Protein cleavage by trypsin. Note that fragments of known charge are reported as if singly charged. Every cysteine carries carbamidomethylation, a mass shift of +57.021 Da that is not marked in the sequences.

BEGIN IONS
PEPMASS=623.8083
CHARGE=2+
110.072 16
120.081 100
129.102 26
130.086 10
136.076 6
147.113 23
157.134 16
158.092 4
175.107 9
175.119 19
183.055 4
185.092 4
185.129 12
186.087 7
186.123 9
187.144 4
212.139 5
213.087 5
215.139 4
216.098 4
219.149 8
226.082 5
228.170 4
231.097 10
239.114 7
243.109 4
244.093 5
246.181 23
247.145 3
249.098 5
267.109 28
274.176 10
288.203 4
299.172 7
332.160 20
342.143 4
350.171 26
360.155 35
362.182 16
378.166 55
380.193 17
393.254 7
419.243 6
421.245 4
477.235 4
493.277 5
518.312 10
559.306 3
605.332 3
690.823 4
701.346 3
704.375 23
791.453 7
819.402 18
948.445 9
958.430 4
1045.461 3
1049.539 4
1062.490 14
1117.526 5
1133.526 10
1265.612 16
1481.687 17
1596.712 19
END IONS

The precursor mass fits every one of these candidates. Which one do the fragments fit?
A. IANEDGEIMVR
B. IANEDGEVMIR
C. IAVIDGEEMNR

B; IANEDGEVMIR.

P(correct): 99%
Fragment ions:
157.134,a2
158.092,y1-NH3
175.119,y1
185.129,b2
288.203,y2
299.172,b3
419.243,y3
518.312,y4
704.375,y6
819.402,y7
948.445,y8
1045.461,y9-NH3
1062.490,y9
1133.526,y10